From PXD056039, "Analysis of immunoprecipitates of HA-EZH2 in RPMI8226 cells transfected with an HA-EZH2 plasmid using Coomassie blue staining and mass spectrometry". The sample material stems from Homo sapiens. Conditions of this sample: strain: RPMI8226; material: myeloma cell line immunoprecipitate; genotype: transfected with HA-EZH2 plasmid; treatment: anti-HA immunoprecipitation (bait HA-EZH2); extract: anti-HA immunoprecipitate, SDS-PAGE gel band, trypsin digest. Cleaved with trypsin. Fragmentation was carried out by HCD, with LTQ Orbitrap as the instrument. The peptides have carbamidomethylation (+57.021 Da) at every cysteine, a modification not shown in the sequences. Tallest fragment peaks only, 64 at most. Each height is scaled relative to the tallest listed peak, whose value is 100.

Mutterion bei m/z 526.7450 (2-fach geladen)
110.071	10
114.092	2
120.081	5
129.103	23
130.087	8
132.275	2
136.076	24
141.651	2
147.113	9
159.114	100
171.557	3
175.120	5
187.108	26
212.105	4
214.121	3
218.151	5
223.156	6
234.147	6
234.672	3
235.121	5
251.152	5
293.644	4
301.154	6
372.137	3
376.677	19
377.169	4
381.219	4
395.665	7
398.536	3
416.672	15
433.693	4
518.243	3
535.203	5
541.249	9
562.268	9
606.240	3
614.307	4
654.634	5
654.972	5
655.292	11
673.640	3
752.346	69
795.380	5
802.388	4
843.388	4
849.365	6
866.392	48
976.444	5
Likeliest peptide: SVNPNCYAK, 0.99
Molecular formula: C44H69N13O15S; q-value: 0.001; Precursor neutral mass: 1051.475 Da; Residues the ladder does not order: S1-V2
Matched peaks:
110.071	10 = unknown
114.092	2 = unknown
120.081	5 = unknown
129.103	23 = y1-H2O
130.087	8 = y1-NH3
132.275	2 = unknown
136.076	24 = immonium Y
141.651	2 = unknown
147.113	9 = y1
159.114	100 = a2
171.557	3 = unknown
175.120	5 = unknown
187.108	26 = b2
212.105	4 = int NP
214.121	3 = int VN
218.151	5 = y2
223.156	6 = unknown
234.147	6 = unknown
234.672	3 = unknown
235.121	5 = unknown
251.152	5 = unknown
293.644	4 = unknown
301.154	6 = b3
372.137	3 = int PNC
376.677	19 = y6^2+
377.169	4 = unknown
381.219	4 = y3
395.665	7 = unknown
398.536	3 = unknown
416.672	15 = unknown
433.693	4 = y7^2+
518.243	3 = p-NH3^2+
535.203	5 = int PNCY
541.249	9 = y4
562.268	9 = unknown
606.240	3 = int PNCYA
614.307	4 = unknown
654.634	5 = unknown
654.972	5 = unknown
655.292	11 = y5
673.640	3 = unknown
752.346	69 = y6
795.380	5 = unknown
802.388	4 = unknown
843.388	4 = unknown
849.365	6 = y7-NH3
866.392	48 = y7
976.444	5 = unknown